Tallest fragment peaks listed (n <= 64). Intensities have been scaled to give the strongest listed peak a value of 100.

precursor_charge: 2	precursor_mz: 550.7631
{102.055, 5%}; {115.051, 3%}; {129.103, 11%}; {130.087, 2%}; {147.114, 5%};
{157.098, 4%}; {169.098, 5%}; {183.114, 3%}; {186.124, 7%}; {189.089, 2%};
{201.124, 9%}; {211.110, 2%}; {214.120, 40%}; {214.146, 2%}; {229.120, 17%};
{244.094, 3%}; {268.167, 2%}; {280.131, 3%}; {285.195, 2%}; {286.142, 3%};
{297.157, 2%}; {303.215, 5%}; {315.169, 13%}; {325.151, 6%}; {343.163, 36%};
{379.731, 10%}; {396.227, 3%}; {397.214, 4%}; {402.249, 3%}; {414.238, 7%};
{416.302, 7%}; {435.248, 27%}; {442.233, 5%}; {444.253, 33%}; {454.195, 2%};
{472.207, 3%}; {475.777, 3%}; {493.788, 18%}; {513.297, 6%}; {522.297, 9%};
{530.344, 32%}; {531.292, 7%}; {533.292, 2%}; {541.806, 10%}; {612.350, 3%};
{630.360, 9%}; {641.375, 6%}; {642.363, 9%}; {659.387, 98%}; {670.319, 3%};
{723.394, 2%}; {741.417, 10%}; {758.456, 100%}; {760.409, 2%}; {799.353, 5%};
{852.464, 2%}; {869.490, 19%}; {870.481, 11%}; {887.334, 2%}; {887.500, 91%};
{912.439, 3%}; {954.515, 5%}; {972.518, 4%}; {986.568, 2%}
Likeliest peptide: STIESGYTDK, strong, 90%
Molecular formula: C46H73N11O20 | Precursor mass error: +7.5 ppm | Intensity explained: 4% | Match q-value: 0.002 | Protein: Permease for cytosine/purines uracil thiamine allantoin (DEACI_0998, A0A8S0Y256) | Protein positions: 2-11 | Observed mass: 1099.512 Da | Residues whose order the peaks leave open: S1-T2, E4-D9
Fragment assignments:
102.055: Imm-E
129.103: y1-H2O
130.087: y1-NH3
147.114: y1
189.089: b2
799.353: y7
912.439: y8
Probably co-isolated: GGVEVENLRK, charge 2, m/z 550.81; its peaks: b2 115.051, b3 214.120, y2 303.215, b4 343.163, b5 442.233, y4 530.344, y5 659.387, y6 758.456, y7 887.500, y8 986.568

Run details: The origin of the sample is Acididesulfobacillus acetoxydans. Conditions of this sample: strain: DSM 29876; material: cells; medium: anoxic basal medium with glycerol and yeast extract; time: mid-exponential phase; treatment: nitrate as electron acceptor (20 mM nitrate). Enzyme: trypsin. Spectra from Orbitrap Exploris 480, fragmentation method HCD.